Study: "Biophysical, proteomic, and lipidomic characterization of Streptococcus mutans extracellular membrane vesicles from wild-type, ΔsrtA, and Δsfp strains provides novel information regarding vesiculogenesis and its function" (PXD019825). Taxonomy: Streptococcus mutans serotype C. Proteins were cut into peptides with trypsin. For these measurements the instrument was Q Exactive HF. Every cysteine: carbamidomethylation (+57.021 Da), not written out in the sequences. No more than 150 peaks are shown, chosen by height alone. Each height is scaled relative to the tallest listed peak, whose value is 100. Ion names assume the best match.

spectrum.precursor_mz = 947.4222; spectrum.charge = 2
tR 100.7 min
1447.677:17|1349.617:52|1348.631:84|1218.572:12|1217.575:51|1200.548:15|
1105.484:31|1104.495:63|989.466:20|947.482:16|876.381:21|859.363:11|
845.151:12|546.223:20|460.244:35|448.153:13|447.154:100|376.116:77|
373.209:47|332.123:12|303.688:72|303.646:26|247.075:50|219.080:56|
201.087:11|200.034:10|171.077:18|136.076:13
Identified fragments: y3 (373.209), y4 (460.244), y8 (876.381), y9 (989.466), y10 (1104.495), y11 (1217.575), y12 (1348.631), y13 (1447.677), b2 (247.075), b3 (376.116), b4 (447.154), b5 (546.223), y8-NH3 (859.363), y11-NH3 (1200.548), a2 (219.080), internal-EA (201.087), y11 13C (1218.572)
Peptide call: DMEAVMLDINNGMSPEK
Match probability: 99%
Close rivals: none
Molecular formula: C77H128N20O29S3
Calculated monoisotopic mass: 1892.8318 Da
Error: -1.0 ppm
Backbone bonds with an ion: 10 of 16